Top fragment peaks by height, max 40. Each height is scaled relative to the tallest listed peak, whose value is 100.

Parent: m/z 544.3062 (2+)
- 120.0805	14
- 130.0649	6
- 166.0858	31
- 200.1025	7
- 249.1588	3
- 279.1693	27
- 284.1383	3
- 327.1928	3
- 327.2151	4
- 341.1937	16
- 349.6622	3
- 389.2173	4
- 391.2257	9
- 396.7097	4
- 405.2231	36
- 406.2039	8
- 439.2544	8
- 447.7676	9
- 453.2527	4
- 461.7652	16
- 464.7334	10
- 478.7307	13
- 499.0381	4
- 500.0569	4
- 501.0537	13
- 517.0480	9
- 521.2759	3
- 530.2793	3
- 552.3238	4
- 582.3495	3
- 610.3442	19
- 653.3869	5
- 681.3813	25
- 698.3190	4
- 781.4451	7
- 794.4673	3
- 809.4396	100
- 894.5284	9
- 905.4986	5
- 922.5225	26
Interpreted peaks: {"y1": 166.0858, "y2": 279.1693, "b3": 327.2151, "b5": 610.3442, "b6": 681.3813, "b6^2": 341.1937, "b7": 809.4396, "b7^2": 405.2231, "b8": 922.5225, "b8^2": 461.7652, "y3-18": 389.2173, "b7-17^2": 396.7097, "b8-17": 905.4986, "b8-17^2": 453.2527, "a5": 582.3495, "a6": 653.3869, "a7": 781.4451, "a8": 894.5284, "internal AQ": 200.1025, "internal PW": 284.1383, "immonium F": 120.0805}
What it could be:
* GRLPWAQLF (99%)
Modified residues: none | Monoisotopic mass: 1086.5974 Da | Error: +0.4 ppm | Source protein: Glutathione hydrolase 5 proenzyme (GGT5, P36269)

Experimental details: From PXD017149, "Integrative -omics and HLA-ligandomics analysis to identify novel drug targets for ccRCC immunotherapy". The origin of the sample is Homo sapiens. Sample conditions: material: tumor tissue; clinical group: clear cell renal cell carcinoma; extract: HLA class I peptides (W6/32 immunoprecipitation). The peptides were not produced by a protease digestion step. Fragmentation: HCD; instrument: LTQ Orbitrap.